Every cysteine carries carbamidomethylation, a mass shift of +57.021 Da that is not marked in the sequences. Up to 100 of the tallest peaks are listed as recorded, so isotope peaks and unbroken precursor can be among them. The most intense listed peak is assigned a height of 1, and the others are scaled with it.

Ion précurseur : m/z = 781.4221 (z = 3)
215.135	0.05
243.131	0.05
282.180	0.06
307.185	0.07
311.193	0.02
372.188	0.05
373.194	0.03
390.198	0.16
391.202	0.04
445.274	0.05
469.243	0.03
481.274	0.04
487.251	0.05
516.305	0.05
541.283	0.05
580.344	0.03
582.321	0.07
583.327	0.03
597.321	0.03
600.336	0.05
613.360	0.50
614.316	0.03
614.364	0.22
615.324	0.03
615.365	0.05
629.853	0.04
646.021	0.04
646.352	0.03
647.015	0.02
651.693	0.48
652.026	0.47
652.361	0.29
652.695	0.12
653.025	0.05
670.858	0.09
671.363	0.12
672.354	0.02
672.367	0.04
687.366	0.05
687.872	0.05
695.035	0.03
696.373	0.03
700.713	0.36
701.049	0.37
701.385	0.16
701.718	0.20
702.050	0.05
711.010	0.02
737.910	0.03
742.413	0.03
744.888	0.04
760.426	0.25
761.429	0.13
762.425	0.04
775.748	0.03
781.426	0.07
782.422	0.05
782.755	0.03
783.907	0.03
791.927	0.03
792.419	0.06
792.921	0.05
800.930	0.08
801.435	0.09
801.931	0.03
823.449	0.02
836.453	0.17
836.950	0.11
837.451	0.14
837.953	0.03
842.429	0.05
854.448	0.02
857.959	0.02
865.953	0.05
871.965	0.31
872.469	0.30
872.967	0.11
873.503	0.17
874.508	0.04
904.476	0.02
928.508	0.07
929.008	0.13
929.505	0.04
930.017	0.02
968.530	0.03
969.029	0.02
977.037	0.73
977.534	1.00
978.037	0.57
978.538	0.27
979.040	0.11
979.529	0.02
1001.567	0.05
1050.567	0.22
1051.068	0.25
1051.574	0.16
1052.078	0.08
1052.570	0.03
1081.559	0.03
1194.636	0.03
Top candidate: ELFPIAAQVDKEQLFPAAQVK (prob. 99%)
Modifications: none | Precursor mass error: -10.1 ppm | Intensity explained: 89% | Bond coverage: 14 of 20 | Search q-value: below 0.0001 | Observed mass: 2341.244 Da | Order not fixed by the main ion series: E1-L2, Q8-V9, K11-E12, A18-K21
Assigned peaks: y4 445.27, y5 516.31, y6 613.36, y6++ 307.19, y7 760.43, y8 873.50, y9 1001.57, y11++ 629.85, y12++ 687.37, y14++ 800.93, y15++ 836.45, y16++ 871.97, y17++ 928.51, y18++ 977.04, y18+++ 651.69, y19++ 1050.57, y19+++ 700.71, b2 243.13, b3 390.20, b4 487.25, b5 600.34, b6 671.36, b7 742.41, b14++ 791.93, y14-NH3++ 792.42, y18-NH3++ 968.53, b3-H2O 372.19, b4-H2O 469.24, b5-H2O 582.32, b11-H2O 1194.64, a2 215.14, precursor-NH3+++ 775.75, precursor+++ 781.43, PIA internal 282.18, PIAAQ internal 481.27, PIAAQV internal 580.34, b3 isotope 391.20, b5-H2O isotope 583.33, y6 isotope 614.36, y6 2nd isotope 615.37, y18+++ isotope 652.03, y18+++ 2nd isotope 652.36, y18+++ 3rd isotope 652.70, b6 isotope 672.37, y12++ isotope 687.87, y19+++ isotope 701.05, y19+++ 2nd isotope 701.39, y19+++ 3rd isotope 701.72, y7 isotope 761.43, y14-NH3++ isotope 792.92, y14++ isotope 801.44, y14++ 2nd isotope 801.93, y15++ isotope 836.95, y15++ 2nd isotope 837.45, y15++ 3rd isotope 837.95, y16++ isotope 872.47, y16++ 2nd isotope 872.97, y8 isotope 874.51, y17++ isotope 929.01, y17++ 2nd isotope 929.51, y18-NH3++ isotope 969.03, y18++ isotope 977.53, y18++ 2nd isotope 978.04, y18++ 3rd isotope 978.54, y19++ isotope 1051.07, y19++ 2nd isotope 1051.57, y19++ 3rd isotope 1052.08

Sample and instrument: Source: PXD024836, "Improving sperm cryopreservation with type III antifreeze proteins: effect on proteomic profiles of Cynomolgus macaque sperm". Recorded for this sample: organism: Macaca fascicularis; material: sperm. Cleaved with trypsin. For these measurements the instrument was timsTOF Pro.